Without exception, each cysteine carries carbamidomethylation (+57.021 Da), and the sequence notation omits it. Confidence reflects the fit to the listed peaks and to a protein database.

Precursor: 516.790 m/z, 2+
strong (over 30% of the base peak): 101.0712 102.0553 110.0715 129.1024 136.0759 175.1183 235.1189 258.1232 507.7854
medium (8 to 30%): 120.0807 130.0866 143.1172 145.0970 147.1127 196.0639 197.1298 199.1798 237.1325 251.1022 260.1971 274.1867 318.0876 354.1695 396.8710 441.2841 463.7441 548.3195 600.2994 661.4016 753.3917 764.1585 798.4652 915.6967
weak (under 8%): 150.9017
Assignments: 175.1183 [y1 +R], 548.3195 [y4 +LPY], 661.4016 [y5 +I], 798.4652 [y6 +H], 235.1189 [b2 +HP], 354.1695 [b3-18], 507.7854 [p-18^2+], 110.0715 [imm H], 136.0759 [imm Y]
Top hit: HPHILPYR
ID confidence: 95%
PTMs: none
Intensity explained: 47%
Cleavages seen: 4 of 7
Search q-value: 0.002
From protein: Small subunit processome component 20 homolog (Utp20, Q5XG71)
Residues: 966-973
Organism: Mus musculus

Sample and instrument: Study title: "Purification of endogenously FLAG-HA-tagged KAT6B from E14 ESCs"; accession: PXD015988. The sample was sourced from Mus musculus. The sample: strain: E14 embryonic stem cells; material: nuclear extract; genotype: endogenous N-terminal FLAG-HA-tagged Kat6b; treatment: FLAG affinity purification, bait KAT6B; extract: anti-FLAG pull-down eluate, in-gel trypsin digest. Protein digestion was performed with trypsin. Instrument = Orbitrap Fusion Lumos; fragmentation = HCD.